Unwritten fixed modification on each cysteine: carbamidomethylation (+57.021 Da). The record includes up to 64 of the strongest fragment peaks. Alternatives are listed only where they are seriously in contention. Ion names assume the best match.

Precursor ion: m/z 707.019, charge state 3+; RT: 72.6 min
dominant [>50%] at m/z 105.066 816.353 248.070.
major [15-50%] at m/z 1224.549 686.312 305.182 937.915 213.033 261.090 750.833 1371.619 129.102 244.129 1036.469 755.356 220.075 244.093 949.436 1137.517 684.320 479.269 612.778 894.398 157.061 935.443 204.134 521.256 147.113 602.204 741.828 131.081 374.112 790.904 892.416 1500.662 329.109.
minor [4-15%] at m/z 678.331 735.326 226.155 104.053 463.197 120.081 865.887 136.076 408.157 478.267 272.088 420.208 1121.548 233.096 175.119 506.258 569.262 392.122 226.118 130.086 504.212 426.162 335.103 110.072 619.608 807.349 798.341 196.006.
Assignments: y1 (175.119); y4 (506.258); y6 (735.326); y8 (935.443); y10 (1121.548); y12++ (678.331); y14++ (790.904); b1 (157.061); b2 (272.088); b3 (329.109); b4 (426.162); a2 (244.093); Imm-H (110.072)
Candidate: (+27.99)-QDGPLPKPHSVSLNDTETR, probability 40%

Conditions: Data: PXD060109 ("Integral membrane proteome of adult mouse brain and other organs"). The biological material was derived from Mus musculus. Conditions of this sample: genotype: wild type; material: skeletal muscle; extract: integral membrane fraction (carbonate-extracted); time: adult. Enzymatic digestion was performed using trypsin.